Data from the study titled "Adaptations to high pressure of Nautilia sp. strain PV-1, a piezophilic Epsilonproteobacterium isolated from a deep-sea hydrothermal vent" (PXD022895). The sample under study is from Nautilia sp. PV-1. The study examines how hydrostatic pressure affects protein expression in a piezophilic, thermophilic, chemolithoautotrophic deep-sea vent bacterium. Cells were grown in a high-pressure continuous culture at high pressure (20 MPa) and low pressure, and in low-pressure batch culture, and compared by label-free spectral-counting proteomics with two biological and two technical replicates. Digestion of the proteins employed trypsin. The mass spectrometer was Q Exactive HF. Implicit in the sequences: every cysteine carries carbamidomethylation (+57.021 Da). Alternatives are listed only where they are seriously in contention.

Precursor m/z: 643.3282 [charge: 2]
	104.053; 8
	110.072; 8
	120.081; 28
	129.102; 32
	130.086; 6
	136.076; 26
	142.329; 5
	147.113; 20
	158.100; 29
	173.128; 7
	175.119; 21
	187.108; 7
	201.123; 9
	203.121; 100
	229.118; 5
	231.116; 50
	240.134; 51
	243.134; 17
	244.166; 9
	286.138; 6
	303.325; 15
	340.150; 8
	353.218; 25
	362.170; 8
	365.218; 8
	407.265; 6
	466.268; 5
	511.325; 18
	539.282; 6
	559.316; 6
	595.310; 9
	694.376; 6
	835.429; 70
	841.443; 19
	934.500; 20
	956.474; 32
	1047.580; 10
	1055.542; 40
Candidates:
  MVVDFVTEFAK | secure
PTMs: none | Elemental formula: C60H92N12O17S | Calculated mass: 1284.6424 Da | Error: -0.4 ppm | Matched intensity: 50% | Cleavages seen: 7 of 10 | Source protein: KH domain RNA binding protein YlqC (NAMH_1512, B9L6B4) | Position in protein: 1-11 | Observed mass: 1284.642 Da | Stretches of unproven order: M1-V2, T7-E8, F9-A10
Fragment annotation:
	104.053; 8 "immonium M"
	110.072; 8 "unassigned"
	120.081; 28 "immonium F"
	129.102; 32 "y1-H2O"
	130.086; 6 "y1-NH3"
	136.076; 26 "unassigned"
	142.329; 5 "unassigned"
	147.113; 20 "y1"
	158.100; 29 "unassigned"
	173.128; 7 "unassigned"
	175.119; 21 "unassigned"
	187.108; 7 "unassigned"
	201.123; 9 "y2-NH3"
	203.121; 100 "a2"
	229.118; 5 "unassigned"
	231.116; 50 "b2"
	240.134; 51 "unassigned"
	243.134; 17 "unassigned"
	244.166; 9 "unassigned"
	286.138; 6 "unassigned"
	303.325; 15 "unassigned"
	340.150; 8 "unassigned"
	353.218; 25 "unassigned"
	362.170; 8 "int VDF"
	365.218; 8 "y3"
	407.265; 6 "unassigned"
	466.268; 5 "unassigned"
	511.325; 18 "unassigned"
	539.282; 6 "unassigned"
	559.316; 6 "unassigned"
	595.310; 9 "y5"
	694.376; 6 "y6"
	835.429; 70 "unassigned"
	841.443; 19 "y7"
	934.500; 20 "unassigned"
	956.474; 32 "y8"
	1047.580; 10 "unassigned"
	1055.542; 40 "y9"